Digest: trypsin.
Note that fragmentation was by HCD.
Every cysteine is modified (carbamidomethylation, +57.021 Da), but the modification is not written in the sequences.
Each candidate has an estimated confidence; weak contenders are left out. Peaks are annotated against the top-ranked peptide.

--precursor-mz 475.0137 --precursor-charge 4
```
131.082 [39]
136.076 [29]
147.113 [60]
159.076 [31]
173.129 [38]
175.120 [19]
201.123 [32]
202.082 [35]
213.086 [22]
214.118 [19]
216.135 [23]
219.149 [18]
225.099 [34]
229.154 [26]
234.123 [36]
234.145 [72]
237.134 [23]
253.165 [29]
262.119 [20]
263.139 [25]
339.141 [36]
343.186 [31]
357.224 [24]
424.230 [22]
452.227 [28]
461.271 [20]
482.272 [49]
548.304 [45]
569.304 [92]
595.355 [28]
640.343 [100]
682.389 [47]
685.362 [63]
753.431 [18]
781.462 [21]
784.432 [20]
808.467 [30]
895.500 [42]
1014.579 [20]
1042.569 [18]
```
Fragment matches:
147.113: y1
234.145: y2
461.271: y4
548.304: y5
685.362: y6
343.186: y6^2
784.432: y7
159.076: b2
640.343: b6
753.431: b7
216.135: y2-18
131.082: a2
339.141: int HSN
357.224: int SIR
452.227: int HSNI
482.272: int IRPD
Assignment: ASIRPDIVNFVHSNISK, probability 99%
Modified residues: none | Theoretical neutral mass: 1896.0217 Da | Precursor mass error: +2.1 ppm | Share of listed intensity explained: 48% | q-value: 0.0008 | Measured neutral mass: 1896.026 Da | Stretches of unproven order: A1-S2, I3-D6, V8-F10, N14-I15